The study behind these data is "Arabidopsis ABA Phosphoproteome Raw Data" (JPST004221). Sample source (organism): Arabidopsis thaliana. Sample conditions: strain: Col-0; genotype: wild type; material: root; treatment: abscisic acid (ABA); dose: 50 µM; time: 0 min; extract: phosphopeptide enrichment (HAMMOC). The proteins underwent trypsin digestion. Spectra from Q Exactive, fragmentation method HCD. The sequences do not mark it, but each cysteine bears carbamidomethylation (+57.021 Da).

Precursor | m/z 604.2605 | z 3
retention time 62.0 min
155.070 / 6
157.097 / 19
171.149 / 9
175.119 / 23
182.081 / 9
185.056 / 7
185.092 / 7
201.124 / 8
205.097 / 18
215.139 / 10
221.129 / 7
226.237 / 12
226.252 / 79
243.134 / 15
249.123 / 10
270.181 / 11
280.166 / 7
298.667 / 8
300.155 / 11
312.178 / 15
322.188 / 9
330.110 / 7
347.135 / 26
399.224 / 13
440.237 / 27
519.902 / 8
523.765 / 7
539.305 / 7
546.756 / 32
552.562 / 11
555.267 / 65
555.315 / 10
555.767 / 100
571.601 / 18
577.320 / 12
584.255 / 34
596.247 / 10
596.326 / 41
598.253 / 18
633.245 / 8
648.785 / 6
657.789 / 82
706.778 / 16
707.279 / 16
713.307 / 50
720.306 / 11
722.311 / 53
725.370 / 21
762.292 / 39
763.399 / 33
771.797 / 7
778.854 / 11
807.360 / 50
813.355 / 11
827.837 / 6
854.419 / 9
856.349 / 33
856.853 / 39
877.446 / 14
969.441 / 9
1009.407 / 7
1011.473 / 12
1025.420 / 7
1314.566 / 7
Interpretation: VGIEFS[Phospho]EDEEGVQHR
ID confidence: 99%
Mods: phosphorylation on S6; Theoretical neutral mass: 1809.7571 Da; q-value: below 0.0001; Measured neutral mass: 1809.760 Da; Residues whose order the peaks leave open: S6-E7
What each peak is: b2 = 157.097 | y1 = 175.119 | internal IE-28 = 215.139 | internal IE = 243.134 | b3 = 270.181 | y5(2+) = 298.667 | internal GIE = 300.155 | y2 = 312.178 | b4 = 399.224 | y3 = 440.237 | y4 = 539.305 | precursor-98(3+) = 571.601 | y10-98(2+) = 584.255 | y5 = 596.326 | precursor-18(3+) = 598.253 | y10(2+) = 633.245 | y11-98(2+) = 657.789 | y11(2+) = 706.778 | y11(2+) 13C = 707.279 | y12-98(2+) = 722.311 | y6 = 725.370 | y12-18(2+) = 762.292 | y13-98(2+) = 778.854 | y14-98(2+) = 807.360 | y13(2+) = 827.837 | y7 = 854.419 | y14(2+) = 856.349 | y14(2+) 13C = 856.853 | y8 = 969.441 | y11-98 = 1314.566